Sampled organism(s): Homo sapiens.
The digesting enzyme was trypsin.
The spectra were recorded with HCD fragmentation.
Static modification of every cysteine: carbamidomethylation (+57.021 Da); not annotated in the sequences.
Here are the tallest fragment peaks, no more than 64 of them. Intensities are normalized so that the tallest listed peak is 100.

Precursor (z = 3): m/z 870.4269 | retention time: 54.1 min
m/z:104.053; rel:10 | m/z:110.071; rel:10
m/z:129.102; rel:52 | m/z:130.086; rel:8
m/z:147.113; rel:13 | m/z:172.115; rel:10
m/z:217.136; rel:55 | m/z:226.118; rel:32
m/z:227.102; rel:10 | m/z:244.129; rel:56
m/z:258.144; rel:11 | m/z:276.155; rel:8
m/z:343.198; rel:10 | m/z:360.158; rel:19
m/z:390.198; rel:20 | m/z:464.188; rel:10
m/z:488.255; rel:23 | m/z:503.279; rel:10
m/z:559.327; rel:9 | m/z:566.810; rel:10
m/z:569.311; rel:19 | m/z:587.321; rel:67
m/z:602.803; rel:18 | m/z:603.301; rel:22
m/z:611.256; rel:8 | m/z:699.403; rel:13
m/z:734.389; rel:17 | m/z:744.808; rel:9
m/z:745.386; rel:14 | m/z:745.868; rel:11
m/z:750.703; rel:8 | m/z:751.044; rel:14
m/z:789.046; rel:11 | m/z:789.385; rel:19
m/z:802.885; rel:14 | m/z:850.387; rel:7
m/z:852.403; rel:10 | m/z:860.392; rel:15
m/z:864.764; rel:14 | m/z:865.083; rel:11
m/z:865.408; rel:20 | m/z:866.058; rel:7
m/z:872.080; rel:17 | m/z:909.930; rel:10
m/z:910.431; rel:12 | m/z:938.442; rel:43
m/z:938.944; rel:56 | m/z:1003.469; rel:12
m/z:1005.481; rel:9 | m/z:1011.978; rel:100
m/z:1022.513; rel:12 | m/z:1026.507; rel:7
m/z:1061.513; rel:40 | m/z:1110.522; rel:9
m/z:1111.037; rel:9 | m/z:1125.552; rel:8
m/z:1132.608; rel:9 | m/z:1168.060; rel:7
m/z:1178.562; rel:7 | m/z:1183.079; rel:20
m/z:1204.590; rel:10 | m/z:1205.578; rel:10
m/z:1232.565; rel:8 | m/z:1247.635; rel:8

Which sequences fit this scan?
1. MIDKVFGVDDNQDYNRPVINEK [0.99]

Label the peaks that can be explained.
[(1011.98, "y17(2+)"), (587.32, "b5"), (938.94, "y16(2+) isotope"), (244.13, "int DK"), (217.14, "a2"), (129.10, "y1-18"), (938.44, "y16(2+)"), (1061.51, "y18(2+)"), (488.26, "b4"), (1183.08, "y20(2+)"), (390.20, "y3"), (789.39, "y20(3+) isotope"), (360.16, "b3"), (569.31, "b5-18"), (734.39, "b6"), (860.39, "y14(2+)"), (802.89, "y13(2+)"), (147.11, "y1"), (699.40, "y6"), (1003.47, "y17-17(2+)"), (910.43, "y15(2+) isotope"), (789.05, "y20(3+)"), (258.14, "y2-18"), (343.20, "int DKV"), (566.81, "y9(2+)"), (104.05, "imm(M)"), (909.93, "y15(2+)"), (503.28, "y4"), (1132.61, "y9"), (559.33, "a5"), (130.09, "y1-17"), (1125.55, "y19(2+)"), (1247.64, "y10"), (276.16, "y2")]